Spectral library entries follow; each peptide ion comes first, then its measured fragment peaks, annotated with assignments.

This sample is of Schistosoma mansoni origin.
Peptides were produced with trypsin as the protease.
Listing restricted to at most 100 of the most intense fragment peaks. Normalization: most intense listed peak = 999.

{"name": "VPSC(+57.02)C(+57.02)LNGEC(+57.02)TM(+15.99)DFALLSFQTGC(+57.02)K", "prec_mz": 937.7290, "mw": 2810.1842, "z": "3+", "mz_values": [197.126, 198.356, 199.071, 200.139, 201.123, 215.139, 226.118, 228.135, 230.113, 235.108, 238.118, 243.135, 246.127, 249.093, 263.070, 263.102, 268.345, 296.198, 303.504, 307.144, 344.182, 357.177, 358.123, 361.712, 363.530, 364.118, 364.165, 392.538, 392.569, 410.140, 414.270, 415.129, 465.213, 487.168, 491.076, 524.149, 576.245, 593.268, 604.227, 662.182, 672.737, 717.304, 732.290, 740.342, 756.293, 779.423, 785.329, 806.526, 809.366, 827.370, 831.347, 859.320, 904.462, 919.473, 940.450, 977.479, 1001.384, 1017.411, 1053.542, 1071.435, 1072.436, 1088.238, 1090.549, 1124.575, 1149.555, 1160.414, 1260.473, 1275.647, 1278.597, 1379.789, 1388.682, 1406.666, 1450.353, 1491.114, 1540.559, 1570.130, 1570.384, 1634.762, 2274.041, 2376.795, 2546.939], "intensity_values": [102, 273, 59, 71, 31, 31, 29, 53, 26, 70, 31, 31, 37, 27, 145, 28, 29, 33, 44, 74, 68, 87, 55, 32, 32, 210, 195, 54, 127, 34, 45, 67, 325, 69, 34, 208, 75, 43, 37, 37, 40, 185, 59, 325, 66, 90, 55, 40, 61, 999, 302, 49, 159, 96, 681, 52, 53, 409, 501, 50, 141, 47, 91, 316, 53, 58, 99, 72, 196, 70, 60, 93, 59, 62, 67, 432, 139, 67, 71, 90, 69], "assignment": ["b2", "", "", "internal-LN-CO", "internal-LS", "", "", "internal-LN", "internal-QT", "internal-SF", "", "", "", "internal-TM(+15.99)", "internal-M(+15.99)D", "internal-DF", "", "", "", "y2", "", "", "", "", "", "internal-TM(+15.99)D", "y3", "", "", "internal-M(+15.99)DF", "", "", "y4", "", "", "internal-C(+57.02)TM(+15.99)D", "y5-NH3", "y5", "b5", "", "", "b6", "", "y6", "", "", "", "", "y7-H2O", "y7", "b7", "", "", "", "y8", "", "", "b9", "y9", "", "", "", "", "y10", "", "b10-NH3", "b11-H2O", "", "", "", "", "", "", "", "b13", "", "", "y14", "", "", ""]}
Estimated confidence: fairly high

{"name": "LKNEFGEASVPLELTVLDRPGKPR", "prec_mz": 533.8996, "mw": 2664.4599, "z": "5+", "mz_values": [183.149, 187.071, 187.144, 201.123, 211.144, 215.139, 216.098, 225.099, 226.119, 231.098, 240.134, 241.082, 242.186, 243.134, 258.109, 258.160, 259.093, 262.140, 270.124, 272.172, 286.154, 301.131, 303.503, 306.145, 330.166, 340.187, 356.227, 369.177, 390.235, 391.161, 393.709, 393.741, 399.166, 402.172, 403.158, 404.225, 414.272, 417.178, 453.211, 453.272, 477.240, 485.274, 487.253, 497.236, 505.262, 515.282, 516.232, 517.310, 519.315, 521.270, 529.156, 536.313, 543.278, 547.255, 554.342, 566.274, 604.268, 618.346, 626.277, 626.380, 632.344, 634.354, 644.291, 646.355, 671.368, 689.384, 693.415, 705.316, 710.445, 711.434, 716.313, 764.344, 765.448, 808.440, 818.403, 826.439, 828.456, 889.440, 893.532, 894.391, 921.524, 938.553, 958.462, 973.509, 976.471, 1030.530, 1057.527, 1075.535, 1138.670, 1362.786, 1380.797, 1436.636, 1493.875, 1574.709, 1574.968, 1590.919, 1882.487, 2271.661, 2354.485, 2696.382], "intensity_values": [999, 285, 169, 407, 660, 170, 87, 208, 190, 263, 322, 197, 88, 81, 86, 111, 74, 245, 67, 166, 62, 55, 67, 56, 72, 859, 55, 102, 387, 73, 290, 61, 181, 54, 107, 415, 209, 85, 55, 102, 60, 85, 214, 64, 194, 71, 68, 171, 264, 92, 65, 87, 56, 88, 719, 58, 62, 220, 314, 227, 69, 111, 228, 74, 82, 684, 87, 88, 224, 82, 67, 122, 77, 360, 213, 367, 93, 74, 184, 335, 264, 464, 561, 317, 553, 74, 229, 782, 594, 212, 582, 192, 144, 142, 836, 185, 91, 112, 100, 132], "assignment": ["", "", "", "", "", "", "", "", "", "", "", "", "b2", "", "internal-GEA", "", "", "", "", "y2", "", "", "", "", "", "internal-PLE", "b3", "", "", "internal-NEF", "", "", "", "", "", "", "", "", "", "internal-PLEL", "", "b4", "", "", "", "", "", "", "y9(2+)", "", "", "", "", "", "y5", "", "", "", "", "y11(2+)", "b5", "", "", "", "", "", "y6-NH3", "", "y6", "", "", "", "", "y7-NH3", "b7", "", "", "b8", "", "", "y8-NH3", "y8", "b9-H2O", "", "b9", "", "b10-H2O", "b10", "y10", "y12-H2O", "y12", "", "y13", "", "", "y14", "", "", "", ""]}
Estimated confidence: high

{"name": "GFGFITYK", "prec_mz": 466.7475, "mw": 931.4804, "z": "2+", "mz_values": [72.081, 84.045, 84.081, 86.097, 110.072, 120.081, 129.102, 130.086, 136.076, 139.124, 147.112, 177.102, 187.108, 197.129, 203.102, 205.097, 215.139, 237.123, 262.118, 273.159, 292.165, 310.176, 318.181, 401.218, 411.223, 419.229, 451.196, 524.308, 536.284, 564.280, 671.373, 728.397], "intensity_values": [50, 15, 87, 355, 17, 928, 114, 52, 54, 45, 117, 999, 32, 34, 13, 200, 31, 44, 37, 12, 12, 170, 73, 97, 236, 94, 28, 107, 12, 21, 59, 379], "assignment": ["", "", "Imm-K-NH3", "Imm-L/I", "", "Imm-F", "y1-H2O", "y1-NH3", "Imm-Y", "", "y1", "a2", "", "internal-IT-H2O", "", "b2", "internal-IT", "", "b3", "", "y2-H2O", "y2", "internal-GFI", "", "y3", "internal-GFIT", "", "y4", "", "", "y5", "y6"]}
Estimated confidence: high

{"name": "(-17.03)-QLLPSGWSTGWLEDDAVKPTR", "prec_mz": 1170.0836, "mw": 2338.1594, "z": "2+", "mz_values": [175.119, 204.086, 224.102, 242.114, 259.142, 269.929, 303.502, 332.735, 343.399, 367.273, 373.219, 393.871, 393.904, 400.199, 499.880, 501.316, 522.294, 530.758, 561.305, 619.903, 671.420, 786.444, 803.154, 825.564, 901.461, 907.603, 1031.526, 1080.094, 1080.978, 1143.592, 1144.595, 1282.724, 1386.701, 1387.688, 1467.651, 1488.737, 1574.775, 1575.468, 1575.778, 1576.762, 1630.757, 1935.648], "intensity_values": [91, 46, 96, 61, 45, 48, 58, 54, 53, 52, 410, 212, 151, 166, 73, 287, 74, 85, 118, 76, 86, 124, 81, 91, 149, 88, 123, 108, 114, 202, 247, 122, 107, 404, 116, 212, 292, 999, 404, 164, 114, 127], "assignment": ["y1", "", "internal-PSG-H2O", "internal-PSG", "y2-NH3", "", "", "", "", "", "y3", "", "", "", "", "y4", "b5", "", "b6-H2O", "", "y6", "y7", "", "", "y8", "", "", "", "", "y10", "y10 13C", "", "y12", "", "", "", "y14", "", "y14 13C", "", "", ""]}
Estimated confidence: high

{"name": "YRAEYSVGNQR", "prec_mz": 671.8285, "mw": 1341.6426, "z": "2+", "mz_values": [99.791, 101.071, 112.087, 112.654, 113.071, 115.087, 116.071, 129.102, 136.076, 147.113, 158.092, 175.119, 199.695, 199.706, 234.145, 247.108, 261.124, 265.514, 268.141, 286.151, 303.145, 303.177, 320.171, 331.948, 355.305, 363.214, 374.182, 391.211, 399.334, 401.265, 403.658, 403.684, 422.139, 423.163, 451.835, 457.215, 474.242, 475.230, 492.256, 503.226, 520.252, 559.219, 573.311, 660.344, 683.315, 766.729, 770.346, 782.983, 823.405, 840.398, 841.418, 869.413, 915.405, 918.583, 926.432, 934.439, 952.450, 1023.485, 1040.475, 1057.501, 1081.259, 1140.537, 1148.543, 1162.560, 1168.533, 1180.423, 1186.549, 1342.648], "intensity_values": [16, 16, 50, 17, 15, 24, 12, 55, 253, 13, 16, 150, 48, 12, 14, 20, 22, 13, 12, 45, 282, 17, 97, 13, 11, 18, 79, 14, 12, 17, 19, 19, 23, 16, 13, 12, 60, 12, 31, 53, 96, 16, 43, 160, 33, 19, 68, 16, 313, 20, 100, 121, 24, 23, 88, 19, 142, 565, 127, 24, 21, 61, 27, 30, 93, 23, 40, 999], "assignment": ["", "Imm-Q", "Imm-R-NH3", "", "", "", "", "", "Imm-Y", "", "y1-NH3", "y1", "", "", "", "", "", "", "", "y2-NH3", "b2-NH3", "y2", "b2", "", "", "a3", "b3-NH3", "b3", "", "", "", "", "", "", "", "y4-NH3", "y4", "", "a4", "b4-NH3", "b4", "", "y5", "y6", "b5", "", "b6", "", "y7", "", "a7", "b7", "", "", "b8", "y8-H2O", "y8", "y9", "b9", "", "", "a10", "", "y10-NH3", "b10", "", "", "precursor"]}
Estimated confidence: high